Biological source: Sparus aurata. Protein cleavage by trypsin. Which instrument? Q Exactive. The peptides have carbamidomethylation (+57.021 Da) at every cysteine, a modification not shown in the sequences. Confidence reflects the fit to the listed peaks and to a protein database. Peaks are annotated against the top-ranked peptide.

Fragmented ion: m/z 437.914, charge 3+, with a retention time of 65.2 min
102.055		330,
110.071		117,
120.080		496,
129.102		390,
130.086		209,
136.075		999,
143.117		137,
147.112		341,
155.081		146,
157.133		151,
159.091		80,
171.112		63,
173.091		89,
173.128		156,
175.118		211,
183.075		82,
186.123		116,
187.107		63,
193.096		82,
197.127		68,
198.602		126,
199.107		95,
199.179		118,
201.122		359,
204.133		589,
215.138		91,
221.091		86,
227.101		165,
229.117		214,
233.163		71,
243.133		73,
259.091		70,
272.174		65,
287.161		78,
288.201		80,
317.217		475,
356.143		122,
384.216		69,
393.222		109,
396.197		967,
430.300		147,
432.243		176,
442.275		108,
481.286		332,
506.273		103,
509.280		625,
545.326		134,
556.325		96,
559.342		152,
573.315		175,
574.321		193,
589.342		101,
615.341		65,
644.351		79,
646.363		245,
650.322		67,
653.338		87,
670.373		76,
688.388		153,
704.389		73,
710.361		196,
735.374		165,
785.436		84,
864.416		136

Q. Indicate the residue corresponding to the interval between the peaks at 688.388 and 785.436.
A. Here the gap is 97.048, a match for proline (P) with its residue mass of 97.053.

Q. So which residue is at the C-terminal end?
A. K, that is, lysine.

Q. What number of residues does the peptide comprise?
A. It contains 12 residues.

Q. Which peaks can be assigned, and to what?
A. 147.112 -> y_1; 204.133 -> y_2; 317.217 -> y_3; 430.300 -> y_4; 559.342 -> y_5; 688.388 -> y_6; 785.436 -> y_7; 393.222 -> y_7++; 556.325 -> y_10++; 129.102 -> y_1-H2O; 130.086 -> y_1-NH3; 186.123 -> y_2-H2O; 187.107 -> y_2-NH3; 670.373 -> y_6-H2O; 384.216 -> y_7-H2O++; 183.075 -> b_2-H2O; 396.197 -> b_4-H2O; 198.602 -> b_4-H2O++; 509.280 -> b_5-H2O; 735.374 -> b_7-H2O; 864.416 -> b_8-H2O; 102.055 -> a_1; 173.091 -> a_2; 143.117 -> internal LG-CO; 171.112 -> internal LG; 199.107 -> internal PE-CO; 215.138 -> internal EI-CO; 227.101 -> internal PE; 243.133 -> internal EI; 259.091 -> internal EE; 356.143 -> internal PEE

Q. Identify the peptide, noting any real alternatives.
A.
- EAGRIPEEILGK (99%)

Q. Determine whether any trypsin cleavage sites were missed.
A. No cut occurred after R4, so the count is 1.

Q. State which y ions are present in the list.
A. y1, y2, y3, y4, y5, y6, y7 and y10.